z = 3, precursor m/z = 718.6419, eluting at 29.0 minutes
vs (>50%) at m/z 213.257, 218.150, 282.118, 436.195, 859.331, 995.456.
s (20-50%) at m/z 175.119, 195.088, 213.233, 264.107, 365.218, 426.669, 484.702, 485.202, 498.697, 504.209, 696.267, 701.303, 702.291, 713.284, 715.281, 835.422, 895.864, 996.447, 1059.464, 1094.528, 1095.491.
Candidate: SGHNDANYHVC[Carbamidomethyl]TSM[Oxidation]QAFAK - fairly high
Modifications: carbamidomethylation on C11 and oxidation on M14
Error: -0.7 ppm
Explained intensity: 52%
Protein: C1q domain-containing protein (DPMN_192709, A0A9D4BFD0)
Protein positions: 231-249
Peak annotations: int. GH = 195.09, y2 = 218.15, b3-18 = 264.11, b3 = 282.12, y3 = 365.22, b9^2 = 498.70, b7 = 696.27, b13-18^2 = 713.28, b8 = 859.33, y9-64 = 995.46, y9 = 1059.46, y10-64 = 1094.53

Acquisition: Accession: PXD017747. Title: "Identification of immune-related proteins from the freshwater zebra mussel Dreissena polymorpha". The analysed material came from Dreissena polymorpha. The proteins underwent trypsin digestion. What were the spectra measured on? Q Exactive HF.